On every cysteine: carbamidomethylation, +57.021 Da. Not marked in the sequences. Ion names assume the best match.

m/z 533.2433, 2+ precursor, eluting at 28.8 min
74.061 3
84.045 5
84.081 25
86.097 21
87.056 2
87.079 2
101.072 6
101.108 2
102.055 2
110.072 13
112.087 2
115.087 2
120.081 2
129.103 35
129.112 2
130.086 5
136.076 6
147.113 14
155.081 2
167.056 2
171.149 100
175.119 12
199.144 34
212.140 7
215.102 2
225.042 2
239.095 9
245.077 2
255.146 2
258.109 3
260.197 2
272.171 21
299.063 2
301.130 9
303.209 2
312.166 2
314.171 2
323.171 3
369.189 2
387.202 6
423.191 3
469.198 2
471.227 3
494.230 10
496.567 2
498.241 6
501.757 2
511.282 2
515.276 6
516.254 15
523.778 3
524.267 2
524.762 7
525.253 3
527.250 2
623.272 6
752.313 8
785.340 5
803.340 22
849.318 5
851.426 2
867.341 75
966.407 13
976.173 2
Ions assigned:
- 84.045: immonium E-H2O
- 84.081: immonium K-NH3
- 101.108: immonium K
- 102.055: immonium E
- 129.103: y1-H2O
- 130.086: y1-NH3
- 147.113: y1
- 171.149: a2
- 199.144: b2
- 215.102: internal VD
- 245.077: internal DE
- 314.171: b3
- 423.191: y3
- 494.230: y4
- 623.272: y5
- 752.313: y6
- 803.340: y7-CH4SO
- 867.341: y7
- 966.407: y8
Assignment: VVDEEAM[+15.9949]EK
Assignment confidence: 99%
Mods: oxidation on M7; Precursor mass error: +2.3 ppm; Bonds covered: 7 of 8; Taxon: Homo sapiens; Neutral mass: 1064.472 Da; Stretches of unproven order: M7-E8

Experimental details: Sample from Homo sapiens. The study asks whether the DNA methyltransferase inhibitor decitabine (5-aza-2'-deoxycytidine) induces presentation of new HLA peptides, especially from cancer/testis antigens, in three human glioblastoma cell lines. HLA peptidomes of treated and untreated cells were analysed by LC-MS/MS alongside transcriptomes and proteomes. Experimental condition: material: glioblastoma cell line cells. Precursor fragmentation: HCD.